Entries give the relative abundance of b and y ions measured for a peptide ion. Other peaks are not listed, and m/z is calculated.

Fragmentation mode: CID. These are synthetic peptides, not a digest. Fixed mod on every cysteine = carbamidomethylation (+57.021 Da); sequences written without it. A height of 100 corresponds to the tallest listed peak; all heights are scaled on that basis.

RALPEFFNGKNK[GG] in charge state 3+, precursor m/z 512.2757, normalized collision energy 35
- 714.393[100] = b6
- 674.358[63] = y5
- 567.325[62] = b5
- 560.315[56] = y4
- 503.294[38] = y3
- 411.217[34] = y6^2
- 484.751[30] = y7^2
- 431.235[24] = b7^2
- 488.256[22] = b8^2
- 637.836[22] = b11^2
- 357.700[16] = b6^2
- 337.683[15] = y5^2
- 341.230[15] = b3
- 861.462[14] = b7
- 261.156[13] = y1
- 821.426[13] = y6
- 375.199[9] = y2
- 580.814[9] = b10^2
- 654.341[9] = y10^2
- 438.282[5] = b4
- 597.799[5] = y9^2
- 219.645[4] = b4^2
- 284.166[4] = b5^2
- 280.661[3] = y4^2
- 689.859[3] = y11^2
- 516.767[2] = b9^2
- 549.272[2] = y8^2

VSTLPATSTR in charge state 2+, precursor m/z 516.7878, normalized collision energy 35
- 632.336[100] = y6
- 401.239[26] = b4
- 373.214[11] = y7^2
- 846.468[11] = y8
- 316.672[8] = y6^2
- 745.420[5] = y7
- 187.108[4] = b2
- 423.738[4] = y8^2
- 288.155[3] = b3
- 363.199[2] = y3
- 464.246[2] = y4
- 933.500[2] = y9
- 467.254[1] = y9^2
- 535.283[1] = y5

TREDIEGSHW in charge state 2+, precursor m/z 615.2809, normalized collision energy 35
- 513.236[100] = b9^2
- 502.226[84] = b4
- 888.406[78] = b8
- 744.352[51] = b6
- 486.210[34] = y4
- 1025.465[29] = b9
- 342.156[28] = y2
- 728.336[25] = y6
- 801.374[23] = b7
- 429.188[7] = y3
- 843.363[6] = y7
- 972.406[6] = y8
- 205.097[5] = y1
- 258.156[4] = b2
- 387.199[4] = b3
- 364.672[2] = y6^2
- 444.707[1] = b8^2

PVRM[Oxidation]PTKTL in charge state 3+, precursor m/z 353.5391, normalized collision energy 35
- 413.734[100] = b7^2
- 431.744[62] = y7^2
- 481.279[54] = y8^2
- 464.258[42] = b8^2
- 250.636[17] = b4^2
- 233.150[12] = y2
- 132.102[8] = y1
- 177.118[8] = b3^2
- 559.345[8] = y5
- 197.128[4] = b2
- 698.365[4] = b6

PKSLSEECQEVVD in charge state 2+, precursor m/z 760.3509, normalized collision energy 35
- 644.298[100] = b11^2
- 693.832[86] = b12^2
- 594.764[28] = b10^2
- 642.346[20] = b6
- 771.388[18] = b7
- 1287.589[18] = b11
- 1188.520[12] = b10
- 711.824[11] = y12^2
- 513.303[10] = b5
- 1059.478[9] = b9
- 426.271[7] = b4
- 931.419[7] = b8
- 226.155[5] = b2
- 530.242[5] = b9^2
- 1094.431[3] = y9
- 1294.547[3] = y11
- 233.113[2] = y2
- 313.187[2] = b3
- 332.182[2] = y3
- 461.224[2] = y4
- 589.283[2] = y5
- 878.356[2] = y7

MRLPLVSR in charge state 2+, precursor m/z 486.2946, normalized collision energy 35
- 684.440[100] = y6
- 571.356[98] = y5
- 710.438[51] = b6
- 288.149[38] = b2
- 797.470[30] = b7
- 611.370[22] = b5
- 175.119[21] = y1
- 401.233[13] = b3
- 262.151[8] = y2
- 420.774[8] = y7^2
- 361.219[7] = y3
- 474.303[6] = y4
- 286.182[4] = y5^2
- 342.724[3] = y6^2
- 399.239[2] = b7^2
- 355.723[1] = b6^2

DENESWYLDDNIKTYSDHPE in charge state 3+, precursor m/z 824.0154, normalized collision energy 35
- 991.942[100] = y16^2
- 855.386[95] = y14^2
- 948.426[62] = y15^2
- 1113.467[57] = b18^2
- 773.855[35] = y13^2
- 1056.463[23] = y17^2
- 717.313[13] = y12^2
- 488.162[10] = b4
- 659.799[8] = y11^2
- 761.274[6] = b6
- 575.194[4] = b5
- 848.342[4] = y7
- 924.337[4] = b7
- 584.231[3] = y5
- 602.286[3] = y10^2
- 1037.421[3] = b8
- 245.113[2] = y2
- 359.120[2] = b3
- 747.294[2] = y6
- 862.376[1] = b14^2
- 976.437[1] = y8
- 1152.448[1] = b9

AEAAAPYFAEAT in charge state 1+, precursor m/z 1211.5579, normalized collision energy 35
- 1092.500[100] = b11
- 1021.463[80] = b10
- 798.367[70] = y7
- 821.383[38] = b8
- 892.420[35] = b9
- 869.404[23] = y8
- 674.314[7] = b7
- 1011.478[6] = y10
- 940.441[5] = y9
- 538.251[1] = y5

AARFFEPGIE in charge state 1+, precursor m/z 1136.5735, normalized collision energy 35
- 722.362[100] = b6
- 989.520[40] = b9
- 876.436[13] = b8
- 593.319[10] = b5
- 415.219[7] = y4
- 994.499[7] = y8
- 819.415[4] = b7
- 446.251[3] = b4
- 544.261[1] = y5
- 838.398[1] = y7
- 1065.536[1] = y9

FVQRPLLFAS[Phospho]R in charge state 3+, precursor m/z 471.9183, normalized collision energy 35
- 584.305[100] = y9^2
- 427.766[64] = b7^2
- 247.144[54] = b2
- 560.223[23] = y4
- 501.300[21] = b8^2
- 314.682[19] = b5^2
- 371.224[19] = b6^2
- 442.225[18] = y7^2
- 175.119[12] = y1
- 520.276[12] = y8^2
- 633.840[10] = y10^2
- 266.156[9] = b4^2
- 375.203[9] = b3
- 280.615[8] = y4^2
- 342.117[8] = y2
- 393.699[8] = y6^2
- 741.441[8] = b6
- 413.154[7] = y3
- 854.525[7] = b7
- 531.304[5] = b4
- 673.307[5] = y5
- 337.157[4] = y5^2
- 171.562[3] = y2^2
- 786.391[3] = y6
- 207.081[2] = y3^2
- 628.357[2] = b5
- 883.444[2] = y7

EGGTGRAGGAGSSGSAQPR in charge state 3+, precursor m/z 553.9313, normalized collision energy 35
- 615.321[100] = y6
- 471.267[95] = y4
- 272.172[55] = y2
- 702.353[50] = y7
- 400.230[35] = y3
- 694.811[35] = b17^2
- 523.237[25] = b13^2
- 479.720[20] = b12^2
- 658.327[20] = y15^2
- 351.680[15] = y7^2
- 686.322[15] = b8
- 395.196[10] = y8^2
- 423.707[10] = y9^2
- 558.263[10] = b6
- 595.263[10] = b15^2
- 630.782[10] = b16^2
- 737.361[10] = y17^2
- 789.385[10] = y8
- 846.406[10] = y9

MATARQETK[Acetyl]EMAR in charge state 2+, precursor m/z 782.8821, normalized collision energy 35
- 1034.494[100] = y8
- 1188.568[90] = b10
- 777.392[89] = y6
- 594.788[66] = b10^2
- 1319.608[64] = b11
- 377.197[60] = y3
- 1390.645[52] = b12
- 906.435[49] = y7
- 531.271[45] = b5
- 676.345[39] = y5
- 788.372[39] = b7
- 506.239[35] = y4
- 1059.525[31] = b9
- 681.843[27] = y11^2
- 631.320[26] = y10^2
- 659.329[26] = b6
- 889.420[23] = b8
- 695.826[19] = b12^2
- 1362.679[19] = y11
- 660.308[14] = b11^2
- 304.133[13] = b3
- 595.801[12] = y9^2
- 530.266[10] = b9^2
- 517.750[8] = y8^2
- 246.156[5] = y2
- 375.170[5] = b4
- 1190.595[5] = y9
- 389.200[4] = y6^2
- 445.213[4] = b8^2
- 330.168[3] = b6^2
- 394.690[3] = b7^2

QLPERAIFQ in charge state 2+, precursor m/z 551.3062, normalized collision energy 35
- 860.462[100] = y7
- 294.145[70] = y2
- 430.735[52] = y7^2
- 808.468[32] = b7
- 242.150[30] = b2
- 478.266[15] = y4
- 955.536[15] = b8
- 407.229[10] = y3
- 487.277[10] = y8^2
- 404.737[8] = b7^2
- 695.383[8] = b6
- 468.245[5] = b4
- 339.203[2] = b3
- 634.367[2] = y5